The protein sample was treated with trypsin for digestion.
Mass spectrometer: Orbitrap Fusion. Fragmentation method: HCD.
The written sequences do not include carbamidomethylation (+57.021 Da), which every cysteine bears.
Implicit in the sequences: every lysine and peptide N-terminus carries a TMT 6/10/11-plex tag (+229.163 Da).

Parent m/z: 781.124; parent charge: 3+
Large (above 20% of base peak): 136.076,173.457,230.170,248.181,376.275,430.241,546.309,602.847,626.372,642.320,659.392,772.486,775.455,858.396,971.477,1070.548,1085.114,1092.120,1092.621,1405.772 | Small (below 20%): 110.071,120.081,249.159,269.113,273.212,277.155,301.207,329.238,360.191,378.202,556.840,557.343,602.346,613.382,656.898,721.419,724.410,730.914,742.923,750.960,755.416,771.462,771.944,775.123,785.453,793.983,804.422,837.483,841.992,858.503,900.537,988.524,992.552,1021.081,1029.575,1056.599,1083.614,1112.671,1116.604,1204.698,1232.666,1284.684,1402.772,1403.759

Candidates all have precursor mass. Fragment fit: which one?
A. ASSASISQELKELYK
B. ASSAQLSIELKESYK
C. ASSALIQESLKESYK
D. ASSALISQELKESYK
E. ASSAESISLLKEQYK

It is C, ASSALIQESLKESYK.

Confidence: secure
Assignments:
immonium Y	136.076
cleaved tag	230.170
a1	273.212
b1	301.207
y1	376.275
b4	546.309
y5++	556.840
y5++ iso1	557.343
y6++	613.382
y3	626.372
y7++	656.898
b5	659.392
y8++	721.419
y4	755.416
b6	772.486
precursor-H2O+++	775.123
precursor-NH3+++	775.455
y9++	785.453
b11++	793.983
y10++	841.992
b12++	858.503
b7	900.537
y14++	1021.081
b8	1029.575
y5	1112.671
b9	1116.604